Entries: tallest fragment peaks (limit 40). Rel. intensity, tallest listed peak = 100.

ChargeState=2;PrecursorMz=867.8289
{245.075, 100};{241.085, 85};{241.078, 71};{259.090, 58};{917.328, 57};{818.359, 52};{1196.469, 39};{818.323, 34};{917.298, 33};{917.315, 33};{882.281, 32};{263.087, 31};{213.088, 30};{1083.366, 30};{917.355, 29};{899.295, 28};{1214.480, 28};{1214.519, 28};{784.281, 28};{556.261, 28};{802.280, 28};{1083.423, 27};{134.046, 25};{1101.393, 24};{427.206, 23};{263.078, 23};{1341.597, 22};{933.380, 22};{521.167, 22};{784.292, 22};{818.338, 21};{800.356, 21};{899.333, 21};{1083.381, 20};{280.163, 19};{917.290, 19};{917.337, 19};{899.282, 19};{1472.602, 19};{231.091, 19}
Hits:
  EEADNNEDPSIEEED | 99%
Mods: none; Calculated mass: 1733.6388 Da; Intensity explained: 53%; Backbone bonds with an ion: 7 of 14; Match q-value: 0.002; From protein: Keratinocyte-associated transmembrane protein 2 (KCT2, Q8NC54); Location: 114-128; Taxon: Homo sapiens; Residues the ladder does not order: A3-E7, P9-S10
What each peak is: y1+ 134.05; internal DP 213.09; a2+ 231.09; b2-H2O+ 241.09; y2-H2O+ 245.08; b2+ 259.09; y2+ 263.09; y4+ 521.17; internal PSIEE 556.26; b7-H2O+ 784.28; b7+ 802.28; y7+ 818.34; b8-H2O+ 899.30; b8+ 917.32; y8+ 933.38; b10-H2O+ 1083.38; b10+ 1101.39; b11-H2O+ 1196.47; b11+ 1214.48; b13+ 1472.60

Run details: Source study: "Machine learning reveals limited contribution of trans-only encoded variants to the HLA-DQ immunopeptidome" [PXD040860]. Sample from Homo sapiens. The sample: run type: fraction series; strain: IHW09031; material: HLA-homozygous B lymphoblastoid cells; medium: RPMI with 15% fetal bovine serum and sodium pyruvate; extract: HLA-DQ-bound peptides (SPVL3 antibody affinity eluate); fraction: RP-HPLC fraction 16. The experiment did not involve protease digestion of the sample. Recorded on TripleTOF 5600.